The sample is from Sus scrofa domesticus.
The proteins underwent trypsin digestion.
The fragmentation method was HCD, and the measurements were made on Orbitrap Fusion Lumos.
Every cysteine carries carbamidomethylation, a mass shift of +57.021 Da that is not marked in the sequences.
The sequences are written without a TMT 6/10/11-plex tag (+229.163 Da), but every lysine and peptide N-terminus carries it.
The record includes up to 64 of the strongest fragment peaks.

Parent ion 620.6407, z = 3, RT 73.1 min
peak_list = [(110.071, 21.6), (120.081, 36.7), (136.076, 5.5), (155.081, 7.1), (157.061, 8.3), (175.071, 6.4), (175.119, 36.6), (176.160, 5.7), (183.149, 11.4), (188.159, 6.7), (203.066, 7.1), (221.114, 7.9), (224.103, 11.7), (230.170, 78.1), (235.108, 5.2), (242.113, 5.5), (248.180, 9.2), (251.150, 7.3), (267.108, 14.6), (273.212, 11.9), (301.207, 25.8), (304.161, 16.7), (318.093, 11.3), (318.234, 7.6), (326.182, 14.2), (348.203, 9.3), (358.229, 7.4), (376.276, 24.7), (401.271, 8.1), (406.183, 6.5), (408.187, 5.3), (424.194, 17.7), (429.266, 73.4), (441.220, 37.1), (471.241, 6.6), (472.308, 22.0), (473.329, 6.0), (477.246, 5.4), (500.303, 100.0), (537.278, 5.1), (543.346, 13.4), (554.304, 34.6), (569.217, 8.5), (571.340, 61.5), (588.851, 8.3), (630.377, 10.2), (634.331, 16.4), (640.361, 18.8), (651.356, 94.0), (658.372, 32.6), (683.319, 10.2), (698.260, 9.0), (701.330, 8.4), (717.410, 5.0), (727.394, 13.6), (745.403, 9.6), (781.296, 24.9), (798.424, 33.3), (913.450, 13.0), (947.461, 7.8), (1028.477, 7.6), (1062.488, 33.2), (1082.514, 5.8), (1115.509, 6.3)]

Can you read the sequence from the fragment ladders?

From precursor m/z 620.6407 and charge 3+, the neutral mass comes to 1858.900 Da.

y series, read from the C-terminus, starting from water plus a proton (19.018):
y1 175.119: +156.101 = R
y2 304.161: +129.042 = E
y3 441.220: +137.059 = H
y4 554.304: +113.084 = L/I
y5 651.356: +97.052 = P
y6 798.424: +147.068 = F
y7 913.450: +115.026 = D
y8 1028.477: +115.027 = D
y9 1115.509: +87.032 = S
From the end of the y ladder to the whole peptide (MH+): 744.40 = residues not identified by this step

Here is the b series, read from the N-terminus and starting from a proton (1.007):
b1 301.207: +300.200 = A with the terminal +229.16
b2 429.266: +128.059 = Q
b3 500.303: +71.037 = A
b4 571.340: +71.037 = A
b5 658.372: +87.032 = S
b6 745.403: +87.031 = S
b8 947.461: +202.058 = a gap that may be A + M, or D + S (this step gives no order)
b9 1062.488: +115.027 = D

The peptide that matches is AQAASSSDDFPLHER, with a calculated mass of 1858.901 Da. These steps cannot tell L from I.

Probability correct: 99%
Assigned peaks: b3 (500.303) | y5 (651.356) | cleaved tag (230.170) | b2 (429.266) | b4 (571.340) | y3 (441.220) | F immonium (120.081) | y1 (175.119) | y4 (554.304) | y6 (798.424) | b9 (1062.488) | b5 (658.372) | b1 (301.207) | a3 (472.308) | H immonium (110.071) | b5-H2O (640.361) | y3-NH3 (424.194) | y2 (304.161) | y5-NH3 (634.331) | internal HE (267.108) | y5^2 (326.182) | b6-H2O (727.394) | a4 (543.346) | y7 (913.450) | a1 (273.212) | internal SDD (318.093) | a5 (630.377) | b6 (745.403) | internal PLH (348.203) | internal SS-H2O (157.061) | a2 (401.271) | y3^2 (221.114) | b8 (947.461) | y8 (1028.477) | internal LH (251.150) | internal SD (203.066) | internal SS (175.071) | y9 (1115.509) | internal PLHE (477.246) | y4-NH3 (537.278) | a6 (717.410)